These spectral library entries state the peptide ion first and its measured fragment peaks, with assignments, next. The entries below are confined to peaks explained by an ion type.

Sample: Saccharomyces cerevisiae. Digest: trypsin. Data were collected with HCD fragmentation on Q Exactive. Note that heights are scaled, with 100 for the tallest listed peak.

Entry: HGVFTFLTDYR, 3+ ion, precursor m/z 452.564
120.081	57	Imm-F
136.076	5	Imm-Y
158.092	3	y1-NH3
167.092	1	a2
175.119	9	y1
195.088	18	b2
262.634	1	b5-H2O^2
266.161	2	a3
276.145	9	b3-H2O
294.156	18	b3
321.155	6	y2-NH3
338.182	100	y2
413.229	5	a4
441.224	9	b4
514.277	1	a5
524.261	22	b5-H2O
542.271	12	b5
554.256	25	y4
649.329	5	y5-H2O
661.348	4	a6
667.341	16	y5
671.329	8	b6-H2O
689.341	9	b6
796.401	1	y6-H2O
814.408	1	y6
Confidence: 99%

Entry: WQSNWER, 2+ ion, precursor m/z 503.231
158.092	3	y1-NH3
159.091	100	Imm-W
175.118	34	y1
298.117	19	b2-NH3
304.160	10	y2
315.143	7	b2
490.238	7	y3
499.192	3	b4-NH3
604.279	8	y4
691.312	75	y5
802.344	53	y6-NH3
819.371	26	y6
Confidence: 99%

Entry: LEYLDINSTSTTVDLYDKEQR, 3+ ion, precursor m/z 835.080
136.075	48	Imm-Y
175.118	8	y1
201.122	14	internal-TV
202.081	6	internal-NS
215.138	61	a2
229.117	10	internal-LD
243.132	100	b2
249.158	33	internal-YL-CO
277.153	13	internal-YL
303.176	21	y2
343.159	6	internal-DIN
392.179	34	internal-YLD
406.195	40	b3
432.217	8	y3
560.312	31	y4
634.305	9	b5
675.338	16	y5
684.340	7	y11^2
727.856	9	y12^2
778.378	9	y13^2
821.895	16	y14^2
838.401	20	y6
870.408	9	y15-NH3^2
878.916	34	y15^2
935.458	23	y16^2
951.484	25	y7
984.463	9	y17-NH3^2
992.971	40	y17^2
1049.513	24	b9
1066.510	34	y8
1131.043	13	y19^2
1165.580	17	y9
1266.625	20	y10
1367.672	16	y11
1454.702	17	y12
1555.747	6	y13
1556.755	8	y13 isotope
Confidence: 99%